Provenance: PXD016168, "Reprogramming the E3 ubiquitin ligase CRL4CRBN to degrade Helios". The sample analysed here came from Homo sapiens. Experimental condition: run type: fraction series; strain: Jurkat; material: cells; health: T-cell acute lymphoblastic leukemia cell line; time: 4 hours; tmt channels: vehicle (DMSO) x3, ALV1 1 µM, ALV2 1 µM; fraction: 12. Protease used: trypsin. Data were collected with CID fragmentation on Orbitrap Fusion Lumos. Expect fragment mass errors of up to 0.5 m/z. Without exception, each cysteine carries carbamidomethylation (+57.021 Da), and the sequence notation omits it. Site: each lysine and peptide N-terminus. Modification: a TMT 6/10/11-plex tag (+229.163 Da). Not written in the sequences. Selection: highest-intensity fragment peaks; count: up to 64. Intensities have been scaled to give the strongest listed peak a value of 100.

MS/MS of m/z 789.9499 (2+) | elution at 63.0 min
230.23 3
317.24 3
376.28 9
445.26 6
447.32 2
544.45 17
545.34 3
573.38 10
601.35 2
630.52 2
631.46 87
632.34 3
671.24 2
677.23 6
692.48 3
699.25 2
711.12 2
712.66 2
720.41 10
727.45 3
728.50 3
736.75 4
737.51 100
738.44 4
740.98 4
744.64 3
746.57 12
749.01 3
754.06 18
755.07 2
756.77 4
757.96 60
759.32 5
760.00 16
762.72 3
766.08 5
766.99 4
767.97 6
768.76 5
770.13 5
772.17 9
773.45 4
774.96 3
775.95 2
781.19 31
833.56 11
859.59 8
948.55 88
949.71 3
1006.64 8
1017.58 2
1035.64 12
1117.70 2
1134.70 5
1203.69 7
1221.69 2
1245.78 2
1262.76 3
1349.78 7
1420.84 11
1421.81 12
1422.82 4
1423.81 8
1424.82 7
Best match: SQQFLDSPAK (firm)
Calculated monoisotopic mass: 1577.8819 Da | Precursor mass error: +2.1 ppm | Explained intensity: 50% | Backbone bonds with an ion: 9 of 9 | Organism: Homo sapiens | Measured neutral mass: 1577.885 Da | Cleavage: one end was not made by the enzyme | Residues whose order the peaks leave open: none
Peaks accounted for: 317.24 = b1, 376.28 = y1, 445.26 = b2, 447.32 = y2, 544.45 = y3, 573.38 = b3, 631.46 = y4, 632.34 = y4 iso1, 692.48 = a4, 720.41 = b4, 746.57 = y5, 781.19 = precursor-H2O 2+, 833.56 = b5, 859.59 = y6, 948.55 = b6, 949.71 = b6 iso1, 1006.64 = y7, 1017.58 = b7-H2O, 1035.64 = b7, 1117.70 = y8-NH3, 1134.70 = y8, 1203.69 = b9, 1245.78 = y9-NH3, 1262.76 = y9